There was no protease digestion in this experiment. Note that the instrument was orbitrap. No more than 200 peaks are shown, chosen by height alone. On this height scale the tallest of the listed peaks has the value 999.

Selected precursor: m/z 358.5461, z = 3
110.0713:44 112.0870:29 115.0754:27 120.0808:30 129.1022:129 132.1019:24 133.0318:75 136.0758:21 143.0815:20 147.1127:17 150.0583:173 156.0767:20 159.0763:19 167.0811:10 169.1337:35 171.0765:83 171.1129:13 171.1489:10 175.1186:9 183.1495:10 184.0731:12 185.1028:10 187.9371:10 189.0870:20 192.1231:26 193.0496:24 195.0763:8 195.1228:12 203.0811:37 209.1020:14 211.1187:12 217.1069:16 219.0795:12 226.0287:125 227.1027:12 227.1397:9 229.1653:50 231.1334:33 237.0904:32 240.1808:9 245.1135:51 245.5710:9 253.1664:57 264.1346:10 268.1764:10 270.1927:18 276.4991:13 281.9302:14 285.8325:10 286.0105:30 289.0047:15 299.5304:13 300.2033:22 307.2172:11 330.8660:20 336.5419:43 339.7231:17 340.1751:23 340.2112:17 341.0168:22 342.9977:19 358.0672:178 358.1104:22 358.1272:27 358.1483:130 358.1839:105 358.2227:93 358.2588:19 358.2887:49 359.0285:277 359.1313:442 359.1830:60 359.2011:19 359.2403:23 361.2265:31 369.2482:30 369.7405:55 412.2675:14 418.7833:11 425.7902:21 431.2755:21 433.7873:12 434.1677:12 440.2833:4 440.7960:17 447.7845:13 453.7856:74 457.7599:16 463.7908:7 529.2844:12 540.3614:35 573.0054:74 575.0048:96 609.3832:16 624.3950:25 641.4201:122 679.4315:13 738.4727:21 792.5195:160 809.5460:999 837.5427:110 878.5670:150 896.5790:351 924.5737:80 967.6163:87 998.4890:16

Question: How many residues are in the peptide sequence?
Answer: Residues: 9.

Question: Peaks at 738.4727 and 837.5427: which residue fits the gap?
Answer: Subtraction gives 99.0700, which matches the residue mass of valine (V) (99.0684).

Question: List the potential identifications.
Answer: LRKSRPVSM
Estimated confidence: secure

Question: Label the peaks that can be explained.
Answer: 112.0870: immonium R-NH3 | 150.0583: y1 | 219.0795: y2-H2O | 237.0904: y2 | 253.1664: b2-NH3 | 270.1927: b2 | 361.2265: b6-NH3++ | 369.7405: b6++ | 453.7856: b8-H2O++ | 624.3950: b5-NH3 | 641.4201: b5 | 738.4727: b6 | 809.5460: a7 | 837.5427: b7 | 896.5790: a8 | 924.5737: b8

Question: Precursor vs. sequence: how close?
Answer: Error in ppm: -1.0 (calculated m/z 358.5465).

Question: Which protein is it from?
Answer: Serine/threonine-protein kinase 10 (STK10, O94804), residues 410 to 418.

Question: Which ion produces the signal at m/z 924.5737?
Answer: Assignment for m/z 924.5737: b8, i.e. the first 8 residues (LRKSRPVS), charge 1+.

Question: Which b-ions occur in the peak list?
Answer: b2, b5, b6, b7 and b8.